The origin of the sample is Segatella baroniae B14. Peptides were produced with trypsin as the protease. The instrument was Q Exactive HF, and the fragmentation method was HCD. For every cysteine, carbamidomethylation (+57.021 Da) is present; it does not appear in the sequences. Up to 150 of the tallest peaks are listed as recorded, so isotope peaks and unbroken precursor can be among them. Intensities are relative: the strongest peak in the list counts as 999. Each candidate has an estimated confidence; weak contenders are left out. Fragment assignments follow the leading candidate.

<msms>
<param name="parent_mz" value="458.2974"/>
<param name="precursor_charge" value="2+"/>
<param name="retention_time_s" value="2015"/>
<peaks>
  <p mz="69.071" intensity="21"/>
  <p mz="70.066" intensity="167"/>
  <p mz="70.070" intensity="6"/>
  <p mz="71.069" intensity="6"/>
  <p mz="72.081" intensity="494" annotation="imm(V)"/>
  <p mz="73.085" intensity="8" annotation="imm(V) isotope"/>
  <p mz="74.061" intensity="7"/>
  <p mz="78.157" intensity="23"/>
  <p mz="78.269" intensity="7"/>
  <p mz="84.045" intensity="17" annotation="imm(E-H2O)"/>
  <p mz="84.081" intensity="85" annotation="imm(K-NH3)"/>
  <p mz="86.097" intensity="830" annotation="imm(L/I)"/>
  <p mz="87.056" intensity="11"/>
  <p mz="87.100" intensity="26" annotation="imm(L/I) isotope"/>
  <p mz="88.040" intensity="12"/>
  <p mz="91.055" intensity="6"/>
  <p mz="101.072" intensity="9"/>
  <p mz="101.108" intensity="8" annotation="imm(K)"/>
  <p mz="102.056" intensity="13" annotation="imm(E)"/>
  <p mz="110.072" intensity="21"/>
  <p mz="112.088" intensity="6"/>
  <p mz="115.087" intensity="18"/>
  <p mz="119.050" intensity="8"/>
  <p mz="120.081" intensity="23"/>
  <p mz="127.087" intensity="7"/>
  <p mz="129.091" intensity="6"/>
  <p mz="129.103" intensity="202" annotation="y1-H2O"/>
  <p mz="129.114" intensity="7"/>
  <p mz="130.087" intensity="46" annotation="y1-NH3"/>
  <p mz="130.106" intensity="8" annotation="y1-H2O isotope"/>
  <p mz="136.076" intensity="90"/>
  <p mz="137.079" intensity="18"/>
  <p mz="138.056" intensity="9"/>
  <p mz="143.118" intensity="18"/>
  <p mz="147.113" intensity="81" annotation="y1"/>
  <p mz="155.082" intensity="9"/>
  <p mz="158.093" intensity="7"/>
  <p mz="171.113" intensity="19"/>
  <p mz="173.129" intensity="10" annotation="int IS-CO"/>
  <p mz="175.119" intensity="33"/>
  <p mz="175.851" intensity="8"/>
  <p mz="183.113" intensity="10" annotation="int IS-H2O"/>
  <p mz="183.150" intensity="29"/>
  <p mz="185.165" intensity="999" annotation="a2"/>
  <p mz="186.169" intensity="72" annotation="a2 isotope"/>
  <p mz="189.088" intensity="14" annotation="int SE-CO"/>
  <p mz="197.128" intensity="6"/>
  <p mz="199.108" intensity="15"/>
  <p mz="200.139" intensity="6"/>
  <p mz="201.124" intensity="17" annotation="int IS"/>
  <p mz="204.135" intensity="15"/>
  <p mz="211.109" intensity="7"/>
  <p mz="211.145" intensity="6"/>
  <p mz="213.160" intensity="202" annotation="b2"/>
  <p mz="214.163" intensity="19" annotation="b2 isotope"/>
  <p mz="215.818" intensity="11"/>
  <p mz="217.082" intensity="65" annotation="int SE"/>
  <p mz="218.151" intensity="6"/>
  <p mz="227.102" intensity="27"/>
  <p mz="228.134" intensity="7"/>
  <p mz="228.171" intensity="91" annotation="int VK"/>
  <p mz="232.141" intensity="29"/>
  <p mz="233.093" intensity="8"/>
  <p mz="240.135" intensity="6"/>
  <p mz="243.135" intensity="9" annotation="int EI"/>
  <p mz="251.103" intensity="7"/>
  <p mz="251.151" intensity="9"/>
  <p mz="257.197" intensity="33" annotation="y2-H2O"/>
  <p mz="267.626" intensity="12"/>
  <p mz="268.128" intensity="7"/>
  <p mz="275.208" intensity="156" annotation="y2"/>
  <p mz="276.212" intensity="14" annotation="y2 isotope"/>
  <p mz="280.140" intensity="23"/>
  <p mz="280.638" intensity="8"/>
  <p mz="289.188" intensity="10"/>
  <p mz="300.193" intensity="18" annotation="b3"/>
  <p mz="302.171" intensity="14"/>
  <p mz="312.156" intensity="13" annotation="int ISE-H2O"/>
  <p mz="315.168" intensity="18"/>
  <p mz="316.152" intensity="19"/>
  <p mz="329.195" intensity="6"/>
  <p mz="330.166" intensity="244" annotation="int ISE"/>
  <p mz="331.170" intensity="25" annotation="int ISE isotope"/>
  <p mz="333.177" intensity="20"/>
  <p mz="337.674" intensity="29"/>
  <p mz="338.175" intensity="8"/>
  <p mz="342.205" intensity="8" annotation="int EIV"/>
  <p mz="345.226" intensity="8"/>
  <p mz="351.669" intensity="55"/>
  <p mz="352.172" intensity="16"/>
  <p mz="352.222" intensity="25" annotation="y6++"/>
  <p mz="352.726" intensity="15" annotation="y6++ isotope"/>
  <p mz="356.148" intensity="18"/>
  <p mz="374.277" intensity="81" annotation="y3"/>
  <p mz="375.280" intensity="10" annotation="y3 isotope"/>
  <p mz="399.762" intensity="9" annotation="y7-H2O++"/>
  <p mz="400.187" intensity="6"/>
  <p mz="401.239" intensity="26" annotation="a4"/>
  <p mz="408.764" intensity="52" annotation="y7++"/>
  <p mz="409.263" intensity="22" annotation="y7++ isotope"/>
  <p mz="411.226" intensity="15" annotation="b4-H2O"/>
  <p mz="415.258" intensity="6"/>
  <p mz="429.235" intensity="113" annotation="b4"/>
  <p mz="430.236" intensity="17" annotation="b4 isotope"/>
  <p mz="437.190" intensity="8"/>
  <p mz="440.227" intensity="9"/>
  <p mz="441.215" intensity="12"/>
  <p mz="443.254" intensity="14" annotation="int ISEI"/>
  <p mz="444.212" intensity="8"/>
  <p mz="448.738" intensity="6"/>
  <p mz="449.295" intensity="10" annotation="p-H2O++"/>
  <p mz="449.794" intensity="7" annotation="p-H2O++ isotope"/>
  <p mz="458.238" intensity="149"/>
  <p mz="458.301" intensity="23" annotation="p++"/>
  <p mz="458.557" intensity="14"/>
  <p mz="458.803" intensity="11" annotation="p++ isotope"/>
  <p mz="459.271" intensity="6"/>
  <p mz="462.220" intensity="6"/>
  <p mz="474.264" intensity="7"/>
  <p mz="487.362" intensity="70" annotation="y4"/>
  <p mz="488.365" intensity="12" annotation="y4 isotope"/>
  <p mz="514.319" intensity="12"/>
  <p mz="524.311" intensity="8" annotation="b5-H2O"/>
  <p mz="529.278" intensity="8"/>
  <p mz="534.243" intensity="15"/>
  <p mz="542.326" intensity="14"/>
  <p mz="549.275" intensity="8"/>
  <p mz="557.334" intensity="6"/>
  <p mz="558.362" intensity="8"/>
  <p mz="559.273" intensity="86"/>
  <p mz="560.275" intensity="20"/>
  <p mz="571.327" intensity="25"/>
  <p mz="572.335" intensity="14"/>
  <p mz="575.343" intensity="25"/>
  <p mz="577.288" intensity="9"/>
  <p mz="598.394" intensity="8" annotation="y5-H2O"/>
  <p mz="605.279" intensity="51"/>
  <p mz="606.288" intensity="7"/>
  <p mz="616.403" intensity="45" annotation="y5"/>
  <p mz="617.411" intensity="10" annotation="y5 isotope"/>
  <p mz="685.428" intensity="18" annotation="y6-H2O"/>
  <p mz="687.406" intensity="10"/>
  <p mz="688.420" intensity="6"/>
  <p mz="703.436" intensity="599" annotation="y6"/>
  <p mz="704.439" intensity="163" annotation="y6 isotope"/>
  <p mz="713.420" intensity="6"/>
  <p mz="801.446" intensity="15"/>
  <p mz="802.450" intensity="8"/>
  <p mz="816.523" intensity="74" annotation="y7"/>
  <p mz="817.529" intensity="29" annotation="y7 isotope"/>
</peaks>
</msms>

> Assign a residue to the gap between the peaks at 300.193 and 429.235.
The separation is 129.042, consistent with glutamate (E) at residue mass 129.043.

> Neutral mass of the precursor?
Mass (neutral) 914.580 Da, computed as (m/z − 1.00728) × 2.

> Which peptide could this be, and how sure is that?
1) VISEIVKK (confidence 99%)
Likely co-fragmented peptide: GANHGPAPIPEEGK/3 at m/z 458.57, with y2 204.14, y3 333.18, b5 437.19, y4 462.22, b6 534.24, y5 559.27, b7 605.28